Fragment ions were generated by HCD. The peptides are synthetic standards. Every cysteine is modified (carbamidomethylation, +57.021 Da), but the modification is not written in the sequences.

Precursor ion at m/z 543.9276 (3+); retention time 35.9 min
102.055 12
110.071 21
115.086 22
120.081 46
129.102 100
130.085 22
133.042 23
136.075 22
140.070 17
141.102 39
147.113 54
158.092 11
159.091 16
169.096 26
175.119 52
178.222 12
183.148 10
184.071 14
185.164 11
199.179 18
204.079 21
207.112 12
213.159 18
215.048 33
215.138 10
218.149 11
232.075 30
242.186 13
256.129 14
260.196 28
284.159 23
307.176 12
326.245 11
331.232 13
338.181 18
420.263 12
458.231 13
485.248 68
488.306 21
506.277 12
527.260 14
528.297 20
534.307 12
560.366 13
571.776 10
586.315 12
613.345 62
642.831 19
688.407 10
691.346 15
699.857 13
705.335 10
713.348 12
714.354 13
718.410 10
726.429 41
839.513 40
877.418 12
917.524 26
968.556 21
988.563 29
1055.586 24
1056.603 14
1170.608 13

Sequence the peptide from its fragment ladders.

The precursor ion (m/z 543.9276, charge 3+) has a neutral mass of 1628.761 Da.

y series, read from the C-terminus, starting from water plus a proton (19.018):
y1 175.119: +156.101 = R
y2 338.181: +163.062 = Y
y3 485.248: +147.067 = F
y4 613.345: +128.097 = K
y5 726.429: +113.084 = L/I
y6 839.513: +113.084 = L/I
y7 968.556: +129.043 = E
y8 1055.586: +87.030 = S
y9 1170.608: +115.022 = D
From the last y ion to the intact peptide (MH+): 459.16 = a stretch that the mass alone does not identify

Partial sequence: {459.16}DSELLKFYR. Any L could be I.

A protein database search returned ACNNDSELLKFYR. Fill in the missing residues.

459.16: AC[Carbamidomethyl]NN, 459.154 by calculation
Its calculated mass is 1628.762 Da, and the precursor gives 1628.761.

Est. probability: 0.99
Assigned peaks: y1 = 175.119; y2 = 338.181; y3 = 485.248; y4 = 613.345; y4^2 = 307.176; y5 = 726.429; y6 = 839.513; y6^2 = 420.263; y7 = 968.556; y8 = 1055.586; y8^2 = 528.297; y9 = 1170.608; y10^2 = 642.831; y11^2 = 699.857; b2 = 232.075; y1-17 = 158.092; y11-17^2 = 691.346; a2 = 204.079; Imm-E = 102.055; Imm-F = 120.081; Imm-C(cam) = 133.042; Imm-Y = 136.075